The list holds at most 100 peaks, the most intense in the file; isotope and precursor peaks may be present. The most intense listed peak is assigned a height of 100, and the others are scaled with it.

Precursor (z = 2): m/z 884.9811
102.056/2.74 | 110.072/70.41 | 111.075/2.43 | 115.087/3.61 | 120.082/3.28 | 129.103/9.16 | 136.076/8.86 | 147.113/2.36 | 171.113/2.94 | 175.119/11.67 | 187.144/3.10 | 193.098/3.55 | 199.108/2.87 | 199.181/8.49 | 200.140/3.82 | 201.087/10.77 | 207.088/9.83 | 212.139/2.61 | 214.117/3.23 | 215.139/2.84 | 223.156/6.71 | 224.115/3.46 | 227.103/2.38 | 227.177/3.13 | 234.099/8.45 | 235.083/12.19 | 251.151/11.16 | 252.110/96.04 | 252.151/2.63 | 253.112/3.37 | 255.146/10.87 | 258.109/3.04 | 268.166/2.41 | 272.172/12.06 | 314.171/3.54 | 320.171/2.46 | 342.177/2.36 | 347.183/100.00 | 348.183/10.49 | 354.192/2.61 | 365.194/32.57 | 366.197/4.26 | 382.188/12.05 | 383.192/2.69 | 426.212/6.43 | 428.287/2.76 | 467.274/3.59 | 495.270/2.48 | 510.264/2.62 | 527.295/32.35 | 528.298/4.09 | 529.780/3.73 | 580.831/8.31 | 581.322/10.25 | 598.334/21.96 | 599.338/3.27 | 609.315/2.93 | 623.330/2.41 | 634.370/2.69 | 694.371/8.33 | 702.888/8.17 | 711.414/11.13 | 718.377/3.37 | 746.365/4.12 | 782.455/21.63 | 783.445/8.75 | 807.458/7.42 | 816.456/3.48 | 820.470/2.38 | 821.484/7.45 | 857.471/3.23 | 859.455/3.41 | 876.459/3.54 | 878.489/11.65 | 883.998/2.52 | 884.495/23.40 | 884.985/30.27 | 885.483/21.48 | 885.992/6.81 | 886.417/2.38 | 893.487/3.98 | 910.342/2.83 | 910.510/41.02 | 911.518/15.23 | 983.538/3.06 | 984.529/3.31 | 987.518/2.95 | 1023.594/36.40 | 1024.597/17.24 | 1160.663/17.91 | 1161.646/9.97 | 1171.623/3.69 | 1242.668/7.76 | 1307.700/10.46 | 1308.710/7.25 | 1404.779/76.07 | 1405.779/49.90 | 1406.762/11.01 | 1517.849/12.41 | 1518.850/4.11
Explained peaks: 175.119 y1 +R; 272.172 y2 +P; 527.295 y5 +PAS; 598.334 y6 +A; 711.414 y7 +L; 782.455 y8 +A; 910.510 y9 +Q; 1023.594 y10 +L; 1160.663 y11 +H; 580.831 y11++; 1307.700 y12 +F; 1404.779 y13 +P; 702.888 y13++; 1517.849 y14 +L; 816.456 y15++ +N; 252.110 b2 +HN; 365.194 b3 +L; 609.315 b5 +PF; 746.365 b6 +H; 859.455 b7 +L; 987.518 b8 +Q; 529.780 b9++ +A; 1171.623 b10 +L; 1242.668 b11 +A; 255.146 y2-NH3; 342.177 y3-NH3; 510.264 y5-NH3; 893.487 y9-NH3; 694.371 y13-NH3++; 807.458 y15-H2O++; 234.099 b2-H2O; 235.083 b2-NH3; 347.183 b3-H2O; 224.115 a2; 581.322 a5; 718.377 a6; 876.459 p-NH3++; 884.985 p++; 223.156 int(HL-CO); 251.151 int(HL); 382.188 int(PFH); 495.270 int(LPFH); 623.330 int(PFHLQ); 110.072 H immonium; 120.082 F immonium; 111.075 H immonium isotope; 253.112 b2 isotope; 348.183 b3-H2O isotope; 366.197 b3 isotope; 383.192 int(PFH) isotope; 528.298 y5 isotope; 599.338 y6 isotope; 885.483 p++ isotope; 885.992 p++ 2nd isotope; 911.518 y9 isotope; 1024.597 y10 isotope; 1308.710 y12 isotope; 1405.779 y13 isotope; 1518.850 y14 isotope
Best match: HNLPFHLQALAPASPR - very strong
PTMs: none
Chemical formula: C81H125N25O20
Calculated mass: 1767.9533 Da
Precursor error: -3.2 ppm
Cleavages seen: 13 of 15
Species: Neurospora crassa
Order taken from the database: P12-S14

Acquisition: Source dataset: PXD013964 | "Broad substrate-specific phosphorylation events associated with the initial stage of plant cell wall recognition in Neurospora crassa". This one is from Neurospora crassa. Sample conditions: strain: FGSC 2489; genotype: wild type; medium: Vogel's salts, pre-grown on 2% sucrose; treatment: cellobiose; dose: 0.5%; time: 2 minute. Cleaved with trypsin. Acquired on Q Exactive.